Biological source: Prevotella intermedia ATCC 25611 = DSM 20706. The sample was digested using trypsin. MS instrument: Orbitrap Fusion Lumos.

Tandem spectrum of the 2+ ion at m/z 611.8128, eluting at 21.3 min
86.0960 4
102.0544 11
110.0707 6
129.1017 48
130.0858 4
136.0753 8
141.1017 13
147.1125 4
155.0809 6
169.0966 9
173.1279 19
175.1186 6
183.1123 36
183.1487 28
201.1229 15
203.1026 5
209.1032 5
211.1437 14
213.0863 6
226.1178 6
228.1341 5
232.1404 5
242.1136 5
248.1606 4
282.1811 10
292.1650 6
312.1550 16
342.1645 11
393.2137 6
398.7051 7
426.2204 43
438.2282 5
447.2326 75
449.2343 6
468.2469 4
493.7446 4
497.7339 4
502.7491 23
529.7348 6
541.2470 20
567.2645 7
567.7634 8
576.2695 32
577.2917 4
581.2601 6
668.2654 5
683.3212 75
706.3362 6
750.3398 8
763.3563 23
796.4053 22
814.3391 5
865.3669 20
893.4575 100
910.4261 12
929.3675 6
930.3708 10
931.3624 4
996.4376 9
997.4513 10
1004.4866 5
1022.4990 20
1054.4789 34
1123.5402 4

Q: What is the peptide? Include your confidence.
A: {"VTEPIAAN(deam)GHGR": "high"}

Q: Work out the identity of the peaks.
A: 86.0960 imm L/I; 102.0544 imm E; 110.0707 imm H; 173.1279 a2; 175.1186 y1; 183.1123 b2-H2O; 183.1487 internal-PI-CO; 201.1229 b2; 211.1437 internal-PI; 232.1404 y2; 282.1811 internal-PIA; 312.1550 b3-H2O; 342.1645 y7++; 398.7051 y8++; 426.2204 y4; 447.2326 y9++; 468.2469 internal-PIAAN(deam); 502.7491 y10-H2O++; 541.2470 y5; 683.3212 y7; 796.4053 y8; 893.4575 y9; 1004.4866 y10-H2O; 1022.4990 y10; 1123.5402 y11

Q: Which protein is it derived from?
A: NfeD-like C-terminal domain-containing protein (CTM50_05645, A0A2D3NAX7), residues 99 to 110; number of other genes with the same peptide: 4.

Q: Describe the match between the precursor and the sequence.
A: The calculated m/z is 611.8124, so the error is +0.7 ppm.

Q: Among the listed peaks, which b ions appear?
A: b2.